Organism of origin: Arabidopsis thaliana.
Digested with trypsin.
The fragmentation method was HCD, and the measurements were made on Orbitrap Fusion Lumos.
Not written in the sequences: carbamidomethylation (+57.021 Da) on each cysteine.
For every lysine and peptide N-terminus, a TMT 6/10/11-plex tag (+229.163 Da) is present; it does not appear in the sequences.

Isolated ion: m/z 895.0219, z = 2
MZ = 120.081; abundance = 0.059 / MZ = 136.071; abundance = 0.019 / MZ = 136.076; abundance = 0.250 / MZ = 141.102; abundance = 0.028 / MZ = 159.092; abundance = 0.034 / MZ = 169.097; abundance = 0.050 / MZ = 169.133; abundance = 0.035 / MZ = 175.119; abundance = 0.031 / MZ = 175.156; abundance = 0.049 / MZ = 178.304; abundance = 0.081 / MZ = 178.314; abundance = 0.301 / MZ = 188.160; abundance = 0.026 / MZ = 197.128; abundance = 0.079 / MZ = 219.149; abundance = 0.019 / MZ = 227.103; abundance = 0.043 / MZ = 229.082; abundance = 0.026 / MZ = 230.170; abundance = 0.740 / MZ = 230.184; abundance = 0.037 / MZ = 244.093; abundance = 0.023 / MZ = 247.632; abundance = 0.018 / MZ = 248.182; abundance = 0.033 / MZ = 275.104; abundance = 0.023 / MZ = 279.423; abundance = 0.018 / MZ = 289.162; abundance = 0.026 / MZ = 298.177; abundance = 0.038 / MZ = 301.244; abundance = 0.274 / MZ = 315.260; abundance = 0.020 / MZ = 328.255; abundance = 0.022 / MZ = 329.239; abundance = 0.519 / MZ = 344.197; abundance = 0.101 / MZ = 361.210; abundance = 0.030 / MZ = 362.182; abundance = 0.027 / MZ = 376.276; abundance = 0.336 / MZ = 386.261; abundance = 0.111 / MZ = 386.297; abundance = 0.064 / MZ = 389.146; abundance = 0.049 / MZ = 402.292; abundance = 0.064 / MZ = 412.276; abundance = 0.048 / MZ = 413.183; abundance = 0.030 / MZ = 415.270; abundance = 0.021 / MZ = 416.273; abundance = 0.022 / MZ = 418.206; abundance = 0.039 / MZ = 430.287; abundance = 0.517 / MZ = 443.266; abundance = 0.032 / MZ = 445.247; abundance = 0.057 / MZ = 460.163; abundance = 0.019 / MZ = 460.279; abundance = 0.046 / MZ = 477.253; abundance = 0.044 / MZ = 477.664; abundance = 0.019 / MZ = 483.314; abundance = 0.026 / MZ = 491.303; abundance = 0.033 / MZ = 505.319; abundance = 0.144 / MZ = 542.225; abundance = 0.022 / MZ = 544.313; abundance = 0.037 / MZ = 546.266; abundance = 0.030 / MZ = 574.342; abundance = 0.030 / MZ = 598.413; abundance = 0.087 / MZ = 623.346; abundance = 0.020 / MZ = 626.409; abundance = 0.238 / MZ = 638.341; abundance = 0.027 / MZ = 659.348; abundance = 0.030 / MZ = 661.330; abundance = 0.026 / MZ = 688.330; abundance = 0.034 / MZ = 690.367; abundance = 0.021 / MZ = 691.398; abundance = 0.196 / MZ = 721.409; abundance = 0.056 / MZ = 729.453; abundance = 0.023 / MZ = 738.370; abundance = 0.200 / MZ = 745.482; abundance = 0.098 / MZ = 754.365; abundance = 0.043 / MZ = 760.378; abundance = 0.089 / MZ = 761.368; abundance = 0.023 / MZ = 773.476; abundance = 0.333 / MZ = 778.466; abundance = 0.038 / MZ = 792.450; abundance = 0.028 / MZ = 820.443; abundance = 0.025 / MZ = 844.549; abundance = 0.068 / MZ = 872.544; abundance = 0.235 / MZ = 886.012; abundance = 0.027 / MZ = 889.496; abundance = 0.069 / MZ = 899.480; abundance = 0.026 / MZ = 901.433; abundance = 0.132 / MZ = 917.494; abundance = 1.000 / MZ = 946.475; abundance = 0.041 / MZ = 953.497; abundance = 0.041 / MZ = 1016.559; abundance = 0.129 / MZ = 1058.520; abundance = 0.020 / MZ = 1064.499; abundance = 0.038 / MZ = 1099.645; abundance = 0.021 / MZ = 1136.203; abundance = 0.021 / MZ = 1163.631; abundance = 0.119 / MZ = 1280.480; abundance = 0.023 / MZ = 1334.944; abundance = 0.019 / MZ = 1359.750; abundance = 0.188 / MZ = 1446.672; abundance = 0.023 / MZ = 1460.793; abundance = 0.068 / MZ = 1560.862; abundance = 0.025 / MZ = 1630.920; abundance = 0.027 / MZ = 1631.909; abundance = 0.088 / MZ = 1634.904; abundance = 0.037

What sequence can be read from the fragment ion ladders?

Precursor record: m/z 895.0219 | charge 2+ | neutral mass 1788.029 Da.

The y-ion series, read from the C-terminus, with a start of 19.018 (water plus a proton):
y1 376.276: +357.258 = K(+229.16)
y2 505.319: +129.043 = E
y3 691.398: +186.079 = W
y4 820.443: +129.045 = E
y5 917.494: +97.051 = P
y6 1016.559: +99.065 = V
y7 1163.631: +147.072 = F
y9 1359.750: +196.119 = a gap that may be P + V (this step gives no order)
y10 1460.793: +101.043 = T
Remaining mass between the last y ion and MH+: 328.24 = V with the terminal +229.16

b series read N-terminus first; origin at a proton (1.007):
b1 329.239: +328.232 = V with the terminal +229.16
b2 430.287: +101.048 = T
b4 626.409: +196.122 = a gap that may be P + V (this step gives no order)
b5 773.476: +147.067 = F
b6 872.544: +99.068 = V

Reading, N- to C-terminus: VT<gap 196.122>FVPEWEK (unresolved stretches are given as masses).

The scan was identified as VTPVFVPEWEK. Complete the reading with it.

196.122 = PV (calculated 196.121)
The peptide's calculated mass is 1788.023 Da.

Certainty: confident, 99%
Peak assignments: 376.276 (y(1)); 505.319 (y(2)); 691.398 (y(3)); 820.443 (y(4)); 917.494 (y(5)); 1016.559 (y(6)); 1163.631 (y(7)); 1359.750 (y(9)); 1460.793 (y(10)); 329.239 (b(1)); 430.287 (b(2)); 626.409 (b(4)); 773.476 (b(5)); 872.544 (b(6)); 899.480 (y(5)-H2O); 623.346 (y(8)-NH3++); 412.276 (b(2)-H2O); 301.244 (a(1)); 402.292 (a(2)); 598.413 (a(4)); 745.482 (a(5)); 844.549 (a(6)); 886.012 (parent-H2O++); 169.133 (internal PV-CO); 197.128 (internal PV); 227.103 (internal PE); 298.177 (internal TPV); 344.197 (internal PVF); 413.183 (internal PEW); 443.266 (internal PVFV); 445.247 (internal TPVF); 542.225 (internal PEWE); 120.081 (imm F); 159.092 (imm W); 230.170 (whole tag)